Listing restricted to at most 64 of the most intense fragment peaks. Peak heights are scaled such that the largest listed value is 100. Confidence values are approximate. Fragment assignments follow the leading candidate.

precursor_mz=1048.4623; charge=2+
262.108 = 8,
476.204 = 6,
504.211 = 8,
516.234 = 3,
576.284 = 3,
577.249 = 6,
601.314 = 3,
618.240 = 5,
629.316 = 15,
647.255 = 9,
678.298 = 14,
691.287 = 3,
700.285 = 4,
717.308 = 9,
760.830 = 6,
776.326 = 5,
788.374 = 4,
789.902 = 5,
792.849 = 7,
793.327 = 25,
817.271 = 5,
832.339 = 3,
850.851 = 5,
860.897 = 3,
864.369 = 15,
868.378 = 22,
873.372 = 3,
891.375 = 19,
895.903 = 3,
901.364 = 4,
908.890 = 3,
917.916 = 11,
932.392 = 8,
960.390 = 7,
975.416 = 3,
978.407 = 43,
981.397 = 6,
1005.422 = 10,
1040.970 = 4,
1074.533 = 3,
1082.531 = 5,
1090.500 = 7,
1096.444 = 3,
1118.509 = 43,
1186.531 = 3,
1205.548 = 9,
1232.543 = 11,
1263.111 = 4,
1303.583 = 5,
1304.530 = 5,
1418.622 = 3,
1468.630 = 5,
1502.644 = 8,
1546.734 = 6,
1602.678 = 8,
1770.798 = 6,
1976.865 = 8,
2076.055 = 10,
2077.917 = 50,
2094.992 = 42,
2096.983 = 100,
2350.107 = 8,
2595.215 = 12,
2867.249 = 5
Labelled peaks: [(262.108, "y2"), (476.204, "y4"), (577.249, "y5"), (678.298, "y6"), (793.327, "y7"), (864.369, "y8"), (978.407, "y9"), (1205.548, "y11"), (516.234, "b5"), (629.316, "b6"), (891.375, "b8"), (1005.422, "b9"), (1118.509, "b10"), (1232.543, "b11"), (1303.583, "b12"), (1418.622, "b13"), (960.390, "y9-H2O"), (873.372, "b8-H2O"), (1502.644, "b14-NH3"), (1602.678, "b15-H2O")]
Likeliest peptide: ITGEDLDM(ox)NINADTTDVDQ, confident
Modifications: oxidation on M8
Share of listed intensity explained: 38%
Bonds covered: 11 of 18
Observed mass: 2094.910 Da
Stretches of unproven order: I1-D5, D7-M8, D16-V17, D18-Q19

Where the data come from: Origin (species): Phytophthora nicotianae. The proteins had been digested by trypsin. Acquisition instrument: timsTOF Pro.